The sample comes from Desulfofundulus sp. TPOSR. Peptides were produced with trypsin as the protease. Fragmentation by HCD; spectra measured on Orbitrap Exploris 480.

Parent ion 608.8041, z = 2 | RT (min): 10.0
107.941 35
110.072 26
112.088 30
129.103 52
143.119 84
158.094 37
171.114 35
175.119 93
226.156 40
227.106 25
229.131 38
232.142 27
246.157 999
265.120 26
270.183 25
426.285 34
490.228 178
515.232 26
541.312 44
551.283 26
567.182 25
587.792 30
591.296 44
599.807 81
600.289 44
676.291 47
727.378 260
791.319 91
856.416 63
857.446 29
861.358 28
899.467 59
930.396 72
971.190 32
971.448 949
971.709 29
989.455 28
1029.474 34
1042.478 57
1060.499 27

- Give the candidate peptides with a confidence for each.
  GIVRDADEDAR
Estimated probability: 99%
Next best: none close

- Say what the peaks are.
  immonium R-NH3: 112.088
a2: 143.119
y1-NH3: 158.094
b2: 171.114
y1: 175.119
y2-NH3: 229.131
y2: 246.157
b3: 270.183
b4: 426.285
y4: 490.228
y9-NH3(2+): 515.232
b5: 541.312
precursor-NH3(2+): 600.289
y6: 676.291
b7: 727.378
y7: 791.319
b8: 856.416
y8-NH3: 930.396
b9: 971.448
y9-NH3: 1029.474
b10: 1042.478

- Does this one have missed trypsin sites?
  1: after R4.

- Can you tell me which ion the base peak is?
  Identity of m/z 246.157: y2 - the last 2 residues (AR), charge 1+.

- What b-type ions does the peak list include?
  b2, b3, b4, b5, b7, b8, b9 and b10.